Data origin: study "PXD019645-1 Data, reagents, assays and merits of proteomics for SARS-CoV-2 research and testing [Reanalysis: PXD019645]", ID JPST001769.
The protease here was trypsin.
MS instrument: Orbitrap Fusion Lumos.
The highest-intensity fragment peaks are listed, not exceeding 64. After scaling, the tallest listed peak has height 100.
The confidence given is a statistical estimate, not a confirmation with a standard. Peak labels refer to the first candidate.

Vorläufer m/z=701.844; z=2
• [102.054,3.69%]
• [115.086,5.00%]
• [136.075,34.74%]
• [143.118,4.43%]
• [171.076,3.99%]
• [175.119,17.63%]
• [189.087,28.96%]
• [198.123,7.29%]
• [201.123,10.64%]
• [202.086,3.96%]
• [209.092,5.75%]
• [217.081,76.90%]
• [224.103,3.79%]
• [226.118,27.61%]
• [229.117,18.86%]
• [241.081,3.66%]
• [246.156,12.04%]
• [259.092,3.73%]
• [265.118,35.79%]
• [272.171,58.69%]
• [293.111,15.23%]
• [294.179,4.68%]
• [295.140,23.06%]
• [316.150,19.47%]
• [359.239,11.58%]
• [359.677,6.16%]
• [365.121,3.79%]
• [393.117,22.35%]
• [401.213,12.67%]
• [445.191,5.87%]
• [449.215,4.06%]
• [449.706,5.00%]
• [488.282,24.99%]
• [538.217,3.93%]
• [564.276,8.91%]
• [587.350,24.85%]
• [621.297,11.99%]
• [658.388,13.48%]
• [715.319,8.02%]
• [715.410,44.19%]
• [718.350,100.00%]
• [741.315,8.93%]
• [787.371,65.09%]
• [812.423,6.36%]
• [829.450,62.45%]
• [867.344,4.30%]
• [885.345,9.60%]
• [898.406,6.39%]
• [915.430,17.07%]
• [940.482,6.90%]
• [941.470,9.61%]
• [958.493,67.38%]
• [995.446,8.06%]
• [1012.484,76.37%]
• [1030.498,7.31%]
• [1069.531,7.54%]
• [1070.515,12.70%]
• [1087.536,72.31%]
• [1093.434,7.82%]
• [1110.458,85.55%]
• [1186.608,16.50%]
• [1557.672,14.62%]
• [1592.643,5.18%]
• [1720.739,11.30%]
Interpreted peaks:
- 175.119: y1 +R
- 246.156: y2 +A
- 359.239: y3 +I
- 488.282: y4 +E
- 587.350: y5 +V
- 658.388: y6 +A
- 715.410: y7 +G
- 829.450: y8 +N
- 958.493: y9 +E
- 1087.536: y10 +E
- 1186.608: y11 +V
- 217.081: b2 +SE
- 316.150: b3 +V
- 445.191: b4 +E
- 812.423: y8-NH3
- 940.482: y9-H2O
- 941.470: y9-NH3
- 1069.531: y10-H2O
- 1070.515: y10-NH3
- 189.087: a2
- 201.123: EV-CO internal
- 229.117: EV internal
- 241.081: EE-H2O internal
- 259.092: EE internal
- 102.054: Imm-E
Interpretation: SEVEENGAVEIAR, 0.99
Modified residues: none
Formula: C57H95N17O24
Theoretical neutral mass: 1401.6736 Da
Matched intensity: 44%
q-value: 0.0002
Order not shown by the fragments: S1-E2